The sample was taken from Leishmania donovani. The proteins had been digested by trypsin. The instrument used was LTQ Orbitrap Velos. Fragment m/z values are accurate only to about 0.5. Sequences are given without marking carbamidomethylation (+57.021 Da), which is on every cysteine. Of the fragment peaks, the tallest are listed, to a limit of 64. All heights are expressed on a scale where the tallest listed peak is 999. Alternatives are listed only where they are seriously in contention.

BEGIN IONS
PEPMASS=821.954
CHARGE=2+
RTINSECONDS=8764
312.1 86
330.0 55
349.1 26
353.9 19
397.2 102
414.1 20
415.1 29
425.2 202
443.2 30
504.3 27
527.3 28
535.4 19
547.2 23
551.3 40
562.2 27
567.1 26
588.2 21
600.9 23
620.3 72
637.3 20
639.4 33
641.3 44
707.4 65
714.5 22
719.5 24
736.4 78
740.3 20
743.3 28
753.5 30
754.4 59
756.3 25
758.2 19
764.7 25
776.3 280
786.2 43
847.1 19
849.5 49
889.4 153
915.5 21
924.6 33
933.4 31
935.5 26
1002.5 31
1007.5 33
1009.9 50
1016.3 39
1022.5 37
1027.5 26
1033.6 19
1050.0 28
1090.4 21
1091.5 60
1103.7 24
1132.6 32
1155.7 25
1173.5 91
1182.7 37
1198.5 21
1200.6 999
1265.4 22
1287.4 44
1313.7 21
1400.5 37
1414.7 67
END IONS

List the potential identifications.
VETIPTLIGVEADTGK - firm, 99%

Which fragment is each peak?
y12: 1200.6
y8: 776.3
b4-H2O: 425.2
y9: 889.4
b3-H2O: 312.1
b7-H2O: 736.4
y6: 620.3
y14: 1414.7
b7: 754.4
b3: 330.0
b8-H2O: 849.5
b6: 641.3
b9: 924.6
y10: 1002.5
b4: 443.2
a4: 415.1
y11: 1103.7
y12^2: 600.9
y13: 1313.7
y8-H2O: 758.2

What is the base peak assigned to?
You are looking at y12 at m/z 1200.6, which corresponds to the last 12 residues (PTLIGVEADTGK), charge 1+.

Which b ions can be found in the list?
b3, b4, b6, b7 and b9.